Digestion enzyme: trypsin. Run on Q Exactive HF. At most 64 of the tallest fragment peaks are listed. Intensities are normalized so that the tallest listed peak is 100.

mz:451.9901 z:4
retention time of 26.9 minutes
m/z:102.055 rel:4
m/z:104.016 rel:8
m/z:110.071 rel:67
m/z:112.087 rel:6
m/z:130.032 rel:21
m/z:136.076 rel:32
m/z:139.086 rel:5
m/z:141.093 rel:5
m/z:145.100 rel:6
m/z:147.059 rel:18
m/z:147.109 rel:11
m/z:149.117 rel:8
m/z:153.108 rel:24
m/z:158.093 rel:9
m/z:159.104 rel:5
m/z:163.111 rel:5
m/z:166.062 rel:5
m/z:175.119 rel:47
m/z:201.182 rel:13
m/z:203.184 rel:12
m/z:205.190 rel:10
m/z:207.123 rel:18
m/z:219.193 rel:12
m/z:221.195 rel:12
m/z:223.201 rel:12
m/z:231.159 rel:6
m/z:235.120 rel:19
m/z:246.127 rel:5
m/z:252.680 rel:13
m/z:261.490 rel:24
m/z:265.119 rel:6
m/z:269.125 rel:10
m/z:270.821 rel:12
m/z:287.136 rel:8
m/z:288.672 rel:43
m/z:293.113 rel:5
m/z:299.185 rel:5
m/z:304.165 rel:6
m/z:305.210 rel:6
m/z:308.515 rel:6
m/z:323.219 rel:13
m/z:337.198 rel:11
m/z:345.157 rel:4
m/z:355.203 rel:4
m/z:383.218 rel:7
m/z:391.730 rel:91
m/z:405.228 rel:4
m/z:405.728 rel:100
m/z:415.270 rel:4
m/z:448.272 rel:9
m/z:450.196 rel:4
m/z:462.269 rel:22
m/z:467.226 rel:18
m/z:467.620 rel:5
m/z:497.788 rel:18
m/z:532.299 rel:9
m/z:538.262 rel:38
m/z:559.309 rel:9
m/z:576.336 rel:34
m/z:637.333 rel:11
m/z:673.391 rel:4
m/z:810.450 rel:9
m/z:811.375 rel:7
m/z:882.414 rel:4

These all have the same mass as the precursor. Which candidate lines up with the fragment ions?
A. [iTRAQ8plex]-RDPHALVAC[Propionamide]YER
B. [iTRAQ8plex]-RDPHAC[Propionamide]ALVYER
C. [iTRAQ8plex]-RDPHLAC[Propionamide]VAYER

Pick C, [iTRAQ8plex]-RDPHLAC[Propionamide]VAYER. Count of matched b and y ions: 13 for A, 11 for B and 18 for C.

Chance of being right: 0.90
Labelled peaks: 102.055 -> imm. E, 110.071 -> imm. H, 112.087 -> imm. R-17, 136.076 -> imm. Y, 158.093 -> y1-17, 175.119 -> y1, 207.123 -> int. PH-28, 231.159 -> b1^2, 235.120 -> int. PH, 265.119 -> int. YE-28, 270.821 -> b4^3, 287.136 -> y2-17, 288.672 -> b2^2, 293.113 -> int. YE, 304.165 -> y2, 305.210 -> intact tag, 308.515 -> b5^3, 337.198 -> b3^2, 345.157 -> int. AC[Propionamide]V, 405.728 -> b4^2, 450.196 -> y3-17, 462.269 -> b5^2, 467.226 -> y3, 497.788 -> b6^2, 538.262 -> y4, 559.309 -> b2-17, 576.336 -> b2, 637.333 -> y5, 673.391 -> b3, 810.450 -> b4, 811.375 -> y6, 882.414 -> y7